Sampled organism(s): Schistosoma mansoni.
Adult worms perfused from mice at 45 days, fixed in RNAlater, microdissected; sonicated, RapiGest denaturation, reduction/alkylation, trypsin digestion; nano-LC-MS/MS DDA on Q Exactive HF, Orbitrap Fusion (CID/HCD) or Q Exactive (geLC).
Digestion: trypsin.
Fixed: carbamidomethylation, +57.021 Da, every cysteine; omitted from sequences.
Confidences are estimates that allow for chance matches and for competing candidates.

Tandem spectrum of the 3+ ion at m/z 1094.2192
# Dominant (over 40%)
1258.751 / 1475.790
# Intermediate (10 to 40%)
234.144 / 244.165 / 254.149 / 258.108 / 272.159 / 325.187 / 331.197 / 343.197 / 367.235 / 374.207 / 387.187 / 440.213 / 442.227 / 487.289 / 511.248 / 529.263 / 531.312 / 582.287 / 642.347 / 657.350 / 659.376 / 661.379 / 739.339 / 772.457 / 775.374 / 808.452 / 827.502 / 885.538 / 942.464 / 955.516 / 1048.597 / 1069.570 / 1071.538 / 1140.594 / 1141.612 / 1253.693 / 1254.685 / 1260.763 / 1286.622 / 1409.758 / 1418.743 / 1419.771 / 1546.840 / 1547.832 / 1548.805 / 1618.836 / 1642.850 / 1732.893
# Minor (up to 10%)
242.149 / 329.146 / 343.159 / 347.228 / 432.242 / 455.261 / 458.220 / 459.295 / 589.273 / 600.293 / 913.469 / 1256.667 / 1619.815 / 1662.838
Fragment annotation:
- y9, 1069.570
- y11, 1253.693
- b16, 1286.622
- y7, 808.452
- y13, 1409.758
- y8, 955.516
- y10, 1140.594
- b13, 1071.538
- y6(2+), 331.197
- b7, 657.350
- y6, 661.379
- y2, 234.144
- y3, 347.228
- b11, 913.469
Proposed peptides:
* SKPSSAVGGAAGTTGGPGSGASEGVLANFFNSLLSK (fairly confident)
Mods: none | Precursor mass error: -0.4 ppm | Explained intensity: 18% | Bonds covered: 13 of 35 | Source protein: Dynein light intermediate chain (A0A3Q0KLQ5) | Protein's organism: Schistosoma mansoni